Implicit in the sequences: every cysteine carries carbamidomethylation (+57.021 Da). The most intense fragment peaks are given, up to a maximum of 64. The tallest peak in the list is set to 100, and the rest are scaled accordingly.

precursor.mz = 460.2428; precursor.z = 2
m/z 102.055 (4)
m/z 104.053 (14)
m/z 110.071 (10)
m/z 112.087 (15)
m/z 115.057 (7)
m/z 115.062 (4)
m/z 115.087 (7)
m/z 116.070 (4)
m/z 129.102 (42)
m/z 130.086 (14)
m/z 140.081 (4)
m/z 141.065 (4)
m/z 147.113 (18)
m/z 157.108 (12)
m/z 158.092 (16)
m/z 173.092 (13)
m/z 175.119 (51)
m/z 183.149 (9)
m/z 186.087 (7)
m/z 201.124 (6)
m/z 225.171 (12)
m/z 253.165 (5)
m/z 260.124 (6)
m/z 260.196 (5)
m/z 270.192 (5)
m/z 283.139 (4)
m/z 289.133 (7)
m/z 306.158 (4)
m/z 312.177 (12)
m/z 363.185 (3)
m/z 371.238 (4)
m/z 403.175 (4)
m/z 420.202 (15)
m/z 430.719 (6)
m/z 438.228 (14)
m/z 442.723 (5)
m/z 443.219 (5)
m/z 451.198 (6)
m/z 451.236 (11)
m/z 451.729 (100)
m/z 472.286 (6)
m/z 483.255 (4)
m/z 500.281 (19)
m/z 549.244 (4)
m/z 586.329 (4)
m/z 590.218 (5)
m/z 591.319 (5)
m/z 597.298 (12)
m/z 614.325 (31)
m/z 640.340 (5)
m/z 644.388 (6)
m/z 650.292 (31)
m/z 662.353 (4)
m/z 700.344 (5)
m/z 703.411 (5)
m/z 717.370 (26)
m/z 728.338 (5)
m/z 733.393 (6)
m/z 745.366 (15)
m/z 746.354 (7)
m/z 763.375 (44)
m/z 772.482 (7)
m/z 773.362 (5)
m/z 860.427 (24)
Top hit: RLTENMR
Confidence in the match: 99%
Mods: none; Calculated monoisotopic mass: 918.4705 Da; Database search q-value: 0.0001; Protein: GRAM domain-containing protein 4 (GRAMD4, Q6IC98); Species: Homo sapiens
Peaks accounted for:
m/z 102.055: immonium E
m/z 104.053: immonium M
m/z 112.087: immonium R-17
m/z 157.108: y1-18
m/z 158.092: y1-17
m/z 175.119: y1
m/z 253.165: b2-17
m/z 270.192: b2
m/z 289.133: y2-17
m/z 306.158: y2
m/z 371.238: b3
m/z 403.175: y3-17
m/z 420.202: y3
m/z 451.236: parent-18^2
m/z 451.729: parent-17^2
m/z 472.286: a4
m/z 483.255: b4-17
m/z 500.281: b4
m/z 549.244: y4
m/z 586.329: a5
m/z 597.298: b5-17
m/z 614.325: b5
m/z 650.292: y5
m/z 717.370: a6
m/z 728.338: b6-17
m/z 745.366: b6
m/z 746.354: y6-17
m/z 763.375: y6

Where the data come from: Sample source (organism): Homo sapiens. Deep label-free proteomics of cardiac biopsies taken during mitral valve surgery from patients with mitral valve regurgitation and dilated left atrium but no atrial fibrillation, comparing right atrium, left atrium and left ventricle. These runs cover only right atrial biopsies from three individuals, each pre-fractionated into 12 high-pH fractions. Recorded for this sample: material: right atrium biopsy; clinical group: mitral valve regurgitation; fraction: 7. Proteolysis was carried out with trypsin. Precursors were fragmented using HCD; instrument: Q Exactive.